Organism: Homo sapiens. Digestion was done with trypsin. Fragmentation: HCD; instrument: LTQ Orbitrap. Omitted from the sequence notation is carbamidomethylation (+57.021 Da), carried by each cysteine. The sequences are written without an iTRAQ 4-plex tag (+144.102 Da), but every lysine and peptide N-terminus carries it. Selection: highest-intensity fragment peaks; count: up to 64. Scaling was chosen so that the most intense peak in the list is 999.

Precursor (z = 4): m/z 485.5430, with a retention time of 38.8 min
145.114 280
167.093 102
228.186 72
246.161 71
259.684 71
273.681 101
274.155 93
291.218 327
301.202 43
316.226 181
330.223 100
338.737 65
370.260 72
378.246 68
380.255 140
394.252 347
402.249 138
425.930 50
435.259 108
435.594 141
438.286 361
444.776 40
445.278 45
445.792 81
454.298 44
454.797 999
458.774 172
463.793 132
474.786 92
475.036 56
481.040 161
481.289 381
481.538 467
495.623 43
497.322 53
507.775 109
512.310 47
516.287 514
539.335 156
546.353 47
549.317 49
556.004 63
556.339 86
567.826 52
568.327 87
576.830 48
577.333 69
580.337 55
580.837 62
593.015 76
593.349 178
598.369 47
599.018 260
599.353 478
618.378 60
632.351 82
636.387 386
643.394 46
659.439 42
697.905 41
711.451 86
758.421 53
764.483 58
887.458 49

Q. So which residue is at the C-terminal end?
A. K (lysine).

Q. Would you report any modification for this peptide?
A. Negative.

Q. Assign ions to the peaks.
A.
y(1) 291.218
y(2) 438.286
y(3) 539.335
y(4) 636.387
y(5) 2+ 454.797
y(6) 2+ 512.310
y(7) 2+ 576.830
y(10) 3+ 556.004
b(1) 274.155
b(2) 546.353
b(2) 2+ 273.681
b(3) 659.439
b(3) 2+ 330.223
b(4) 2+ 394.252
b(5) 2+ 458.774
b(6) 2+ 516.287
b(7) 3+ 435.259
y(4)-H2O 618.378
y(5)-H2O 2+ 445.792
y(7)-H2O 2+ 567.826
y(8)-NH3 2+ 632.351
b(6)-NH3 2+ 507.775
a(1) 246.161
prec-H2O 4+ 481.040
prec-NH3 4+ 481.289
int KP 370.260
int KLQE 643.394
b(7) 3+ 13C 435.594
prec-NH3 4+ 13C 481.538
y(10) 3+ 13C 556.339
y(7) 2+ 13C 577.333

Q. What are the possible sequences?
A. EKLQEDKPTFK
Estimated confidence: very high
Alternative assignments: none close

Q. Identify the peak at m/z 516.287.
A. The peak at m/z 516.287 is the ion b(6) 2+, which here means the first 6 residues (EKLQED), charge 2+.

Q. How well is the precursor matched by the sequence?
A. theoretical_mz=485.5391; error=+8.0 ppm.

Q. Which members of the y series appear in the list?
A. y1, y2, y3, y4, y5, y6, y7 and y10.

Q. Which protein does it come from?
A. Caldesmon (CALD1, Q05682), residues 449 to 459.